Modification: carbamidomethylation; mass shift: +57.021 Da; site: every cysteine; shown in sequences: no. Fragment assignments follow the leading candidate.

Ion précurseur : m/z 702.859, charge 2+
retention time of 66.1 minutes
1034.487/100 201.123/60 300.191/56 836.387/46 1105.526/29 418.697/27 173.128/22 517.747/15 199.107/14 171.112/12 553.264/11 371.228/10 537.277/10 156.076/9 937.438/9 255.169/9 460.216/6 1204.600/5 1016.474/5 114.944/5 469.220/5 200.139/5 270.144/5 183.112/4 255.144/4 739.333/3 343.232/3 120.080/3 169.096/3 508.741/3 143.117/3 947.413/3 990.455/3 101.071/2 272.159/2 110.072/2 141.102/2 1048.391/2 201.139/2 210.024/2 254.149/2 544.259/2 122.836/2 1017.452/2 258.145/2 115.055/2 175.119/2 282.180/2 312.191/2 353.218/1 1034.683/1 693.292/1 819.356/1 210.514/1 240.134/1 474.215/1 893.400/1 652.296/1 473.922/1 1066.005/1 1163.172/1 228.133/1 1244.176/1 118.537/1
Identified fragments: 175.119 = y1+, 537.277 = y4+, 739.333 = y6+, 836.387 = y7+, 418.697 = y7++, 937.438 = y8+, 469.220 = y8++, 1034.487 = y9+, 517.747 = y9++, 1105.526 = y10+, 553.264 = y10++, 1204.600 = y11+, 201.123 = b2+, 300.191 = b3+, 371.228 = b4+, 819.356 = y7-NH3+, 460.216 = y8-H2O++, 1016.474 = y9-H2O+, 1017.452 = y9-NH3+, 508.741 = y9-H2O++, 544.259 = y10-H2O++, 183.112 = b2-H2O+, 282.180 = b3-H2O+, 353.218 = b4-H2O+, 173.128 = a2+, 343.232 = a4+, 141.102 = int(AP-CO), 143.117 = int(VA-CO), 169.096 = int(AP), 171.112 = int(VA), 199.107 = int(PT), 270.144 = int(APT), 101.071 = imm. Q, 120.080 = imm. F
Candidate peptides: {"SLVAPTPSDFQSR": "99%"}
Modifications: none | Formula: C61H97N17O21 | Monoisotopic mass: 1403.7045 Da | Share of listed intensity explained: 87% | Bond coverage: 8 of 12 | Precursor neutral mass: 1403.703 Da | Order not fixed by the main ion series: S1-L2, S8-D9, F10-S12

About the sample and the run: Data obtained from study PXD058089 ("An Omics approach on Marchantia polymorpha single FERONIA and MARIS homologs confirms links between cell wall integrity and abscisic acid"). Derived from Marchantia polymorpha. Protein cleavage by trypsin. Acquired on Q Exactive Plus with HCD.